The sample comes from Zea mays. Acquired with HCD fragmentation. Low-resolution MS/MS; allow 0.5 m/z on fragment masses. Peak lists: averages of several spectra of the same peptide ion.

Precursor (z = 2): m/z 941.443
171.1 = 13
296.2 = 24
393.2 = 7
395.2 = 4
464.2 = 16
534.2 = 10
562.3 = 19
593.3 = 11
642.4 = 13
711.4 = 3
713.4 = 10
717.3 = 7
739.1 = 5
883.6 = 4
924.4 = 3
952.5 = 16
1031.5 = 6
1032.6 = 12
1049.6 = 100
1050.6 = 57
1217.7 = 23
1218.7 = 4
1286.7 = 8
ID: VATPES[Phospho]PAPPAAAANYFK
Probability correct: 60%
Other contenders: VAT[Phospho]PESPAPPAAAANYFK (prob. 30%)
Localization is not certain.
Peaks accounted for (top candidate): 171.1 [b2] | 642.4 [y5] | 713.4 [y6] | 952.5 [y9] | 1031.5 [y10-H2O] | 1032.6 [y10-NH3] | 1049.6 [y10] | 1050.6 [y10 13C] | 1217.7 [y12] | 1218.7 [y12 13C] | 1286.7 [y13-H3PO4]